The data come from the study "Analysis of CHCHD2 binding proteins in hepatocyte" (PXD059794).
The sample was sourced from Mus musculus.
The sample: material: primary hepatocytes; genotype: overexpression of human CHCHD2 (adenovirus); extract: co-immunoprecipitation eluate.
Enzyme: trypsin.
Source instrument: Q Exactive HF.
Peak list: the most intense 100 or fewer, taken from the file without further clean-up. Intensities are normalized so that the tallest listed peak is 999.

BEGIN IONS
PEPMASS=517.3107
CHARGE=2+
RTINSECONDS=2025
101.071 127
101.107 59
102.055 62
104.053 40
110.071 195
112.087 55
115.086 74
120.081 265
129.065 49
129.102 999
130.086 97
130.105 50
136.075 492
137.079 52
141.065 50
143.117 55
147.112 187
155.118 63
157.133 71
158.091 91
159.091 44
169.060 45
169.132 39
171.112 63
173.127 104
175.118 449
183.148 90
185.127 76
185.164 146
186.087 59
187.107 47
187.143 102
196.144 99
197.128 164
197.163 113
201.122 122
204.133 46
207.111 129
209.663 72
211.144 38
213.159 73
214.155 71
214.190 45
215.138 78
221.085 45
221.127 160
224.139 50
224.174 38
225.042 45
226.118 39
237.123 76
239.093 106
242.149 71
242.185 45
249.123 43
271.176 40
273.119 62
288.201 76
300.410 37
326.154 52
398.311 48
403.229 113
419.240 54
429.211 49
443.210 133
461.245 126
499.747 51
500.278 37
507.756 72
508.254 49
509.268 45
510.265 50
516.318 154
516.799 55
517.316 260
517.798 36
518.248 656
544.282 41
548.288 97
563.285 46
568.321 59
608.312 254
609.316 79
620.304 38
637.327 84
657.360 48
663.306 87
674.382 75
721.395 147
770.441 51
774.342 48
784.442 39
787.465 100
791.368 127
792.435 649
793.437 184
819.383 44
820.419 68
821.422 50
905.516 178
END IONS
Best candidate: KIAIFGATGR
Match probability: 99%
Modifications: none
Chemical formula: C47H80N14O12
Calculated mass: 1032.6080 Da
Matched intensity: 24%
Species: Mus musculus
Residues the ladder does not order: G6-G9
Peak identities:
  175.118 y1
  461.245 y5
  608.312 y6
  721.395 y7
  792.435 y8
  905.516 y9
  242.185 b2
  158.091 y1-NH3
  224.174 b2-H2O
  101.107 a1
  214.190 a2
  112.087 immonium R-NH3
  120.081 immonium F
  609.316 y6 isotope
  793.437 y8 isotope